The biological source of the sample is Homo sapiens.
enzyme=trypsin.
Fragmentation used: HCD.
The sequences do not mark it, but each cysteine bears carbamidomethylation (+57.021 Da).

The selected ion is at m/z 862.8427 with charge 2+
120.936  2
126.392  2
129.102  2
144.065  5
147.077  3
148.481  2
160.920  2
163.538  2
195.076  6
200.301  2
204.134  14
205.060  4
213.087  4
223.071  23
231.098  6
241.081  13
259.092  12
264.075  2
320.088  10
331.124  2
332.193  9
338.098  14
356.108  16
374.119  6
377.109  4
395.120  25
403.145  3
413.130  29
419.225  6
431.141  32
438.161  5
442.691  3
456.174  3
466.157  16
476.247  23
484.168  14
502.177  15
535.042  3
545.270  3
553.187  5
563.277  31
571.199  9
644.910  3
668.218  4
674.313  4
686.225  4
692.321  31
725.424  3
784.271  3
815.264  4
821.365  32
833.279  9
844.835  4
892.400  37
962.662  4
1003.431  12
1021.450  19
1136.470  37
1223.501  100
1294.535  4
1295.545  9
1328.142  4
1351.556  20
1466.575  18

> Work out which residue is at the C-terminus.
K (lysine).

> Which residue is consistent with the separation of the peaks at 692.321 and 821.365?
The match is glutamate (E): gap 129.044, residue mass 129.043.

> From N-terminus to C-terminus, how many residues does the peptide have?
17 residues long.

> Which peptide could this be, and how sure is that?
[Acetyl]-ESDGASDEAEESGSQGK (99%)

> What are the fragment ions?
204.134 -> y2 | 332.193 -> y3 | 419.225 -> y4 | 476.247 -> y5 | 563.277 -> y6 | 692.321 -> y7 | 821.365 -> y8 | 892.400 -> y9 | 1021.450 -> y10 | 1136.470 -> y11 | 1223.501 -> y12 | 1294.535 -> y13 | 1351.556 -> y14 | 1466.575 -> y15 | 259.092 -> b2 | 374.119 -> b3 | 431.141 -> b4 | 502.177 -> b5 | 833.279 -> b8 | 129.102 -> y1-H2O | 545.270 -> y6-H2O | 674.313 -> y7-H2O | 1003.431 -> y10-H2O | 241.081 -> b2-H2O | 356.108 -> b3-H2O | 413.130 -> b4-H2O | 484.168 -> b5-H2O | 571.199 -> b6-H2O | 686.225 -> b7-H2O | 815.264 -> b8-H2O | 144.065 -> a1 | 231.098 -> a2 | 403.145 -> a4 | 331.124 -> internal SDGA